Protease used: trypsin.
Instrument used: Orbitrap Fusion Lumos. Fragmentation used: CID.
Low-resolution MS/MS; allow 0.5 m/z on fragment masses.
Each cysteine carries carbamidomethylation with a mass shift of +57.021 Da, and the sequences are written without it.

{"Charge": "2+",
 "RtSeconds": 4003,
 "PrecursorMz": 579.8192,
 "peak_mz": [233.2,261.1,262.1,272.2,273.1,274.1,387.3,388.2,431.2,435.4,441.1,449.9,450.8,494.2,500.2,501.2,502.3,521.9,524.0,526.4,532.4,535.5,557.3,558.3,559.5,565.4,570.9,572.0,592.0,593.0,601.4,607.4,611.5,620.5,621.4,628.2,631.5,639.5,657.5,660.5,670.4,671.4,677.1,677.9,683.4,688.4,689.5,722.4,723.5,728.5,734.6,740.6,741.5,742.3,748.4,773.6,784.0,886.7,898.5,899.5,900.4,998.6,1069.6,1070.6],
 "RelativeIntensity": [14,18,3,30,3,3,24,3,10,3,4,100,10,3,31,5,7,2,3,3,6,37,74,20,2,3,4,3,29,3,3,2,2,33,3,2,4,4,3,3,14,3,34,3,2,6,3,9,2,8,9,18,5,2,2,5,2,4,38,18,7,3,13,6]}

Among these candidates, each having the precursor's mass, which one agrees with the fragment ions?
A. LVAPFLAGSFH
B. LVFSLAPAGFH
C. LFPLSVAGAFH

C (LFPLSVAGAFH).

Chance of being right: 99%
Ion assignments: 233.2 = a2 | 261.1 = b2 | 431.2 = y4 | 449.9 = y9^2+ | 502.3 = y5 | 570.9 = precursor-H2O^2+ | 601.4 = y6 | 639.5 = b6-H2O | 657.5 = b6 | 670.4 = y7-H2O | 671.4 = y7-H2O 13C | 688.4 = y7 | 689.5 = y7 13C | 728.5 = b7 | 898.5 = y9 | 899.5 = y9 13C